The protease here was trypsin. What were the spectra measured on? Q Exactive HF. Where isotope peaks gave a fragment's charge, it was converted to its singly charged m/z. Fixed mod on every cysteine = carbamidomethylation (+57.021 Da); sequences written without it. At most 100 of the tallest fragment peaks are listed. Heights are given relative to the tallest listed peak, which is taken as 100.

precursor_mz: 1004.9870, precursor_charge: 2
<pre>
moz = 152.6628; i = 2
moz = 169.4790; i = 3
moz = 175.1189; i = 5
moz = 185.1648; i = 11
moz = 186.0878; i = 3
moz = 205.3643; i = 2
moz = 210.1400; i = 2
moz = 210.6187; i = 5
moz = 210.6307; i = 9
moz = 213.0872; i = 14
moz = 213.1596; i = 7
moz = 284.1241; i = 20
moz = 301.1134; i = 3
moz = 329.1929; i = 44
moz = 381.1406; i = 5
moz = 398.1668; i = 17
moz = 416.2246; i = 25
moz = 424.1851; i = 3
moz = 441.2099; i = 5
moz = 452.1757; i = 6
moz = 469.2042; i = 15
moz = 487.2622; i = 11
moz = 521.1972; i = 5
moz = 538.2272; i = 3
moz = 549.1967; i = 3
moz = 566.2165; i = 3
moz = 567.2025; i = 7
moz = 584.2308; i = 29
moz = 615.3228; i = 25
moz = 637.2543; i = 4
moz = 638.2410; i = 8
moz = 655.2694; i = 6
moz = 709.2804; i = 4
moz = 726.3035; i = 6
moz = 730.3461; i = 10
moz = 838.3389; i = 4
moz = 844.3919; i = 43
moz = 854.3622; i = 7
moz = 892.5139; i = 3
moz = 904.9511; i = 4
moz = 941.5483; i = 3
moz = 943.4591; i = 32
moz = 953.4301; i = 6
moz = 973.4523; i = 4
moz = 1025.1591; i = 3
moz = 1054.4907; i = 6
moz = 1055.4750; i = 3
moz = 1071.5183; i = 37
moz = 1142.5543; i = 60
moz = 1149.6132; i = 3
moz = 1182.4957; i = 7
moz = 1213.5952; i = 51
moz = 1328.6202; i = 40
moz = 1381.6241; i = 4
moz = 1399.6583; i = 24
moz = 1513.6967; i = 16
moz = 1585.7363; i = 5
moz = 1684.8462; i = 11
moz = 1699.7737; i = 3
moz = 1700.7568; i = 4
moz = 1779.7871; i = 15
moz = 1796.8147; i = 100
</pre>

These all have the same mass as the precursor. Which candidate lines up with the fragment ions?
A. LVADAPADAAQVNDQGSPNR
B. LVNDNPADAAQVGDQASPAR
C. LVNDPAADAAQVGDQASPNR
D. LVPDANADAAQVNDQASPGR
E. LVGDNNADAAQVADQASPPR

D: LVPDANADAAQVNDQASPGR. The number of matched b and y ions is 3 for A, 3 for B, 10 for C, 17 for D and 3 for E.

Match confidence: confident
Peak identities:
  1796.8147 y18
  1142.5543 y11
  1213.5952 y12
  329.1929 y3
  844.3919 y8
  1328.6202 y13
  1071.5183 y10
  943.4591 y9
  584.2308 internal-PDANAD
  416.2246 y4
  615.3228 y6
  1399.6583 y14
  284.1241 internal-PDA
  398.1668 internal-PDAN
  1513.6967 y15
  1779.7871 y18-NH3
  469.2042 internal-PDANA
  213.0872 internal-PD
  487.2622 y5
  185.1648 a2
  730.3461 y7
  213.1596 b2
  1054.4907 y10-NH3
  175.1189 y1
  1699.7737 y17
  301.1134 internal-DAN
  186.0878 internal-AN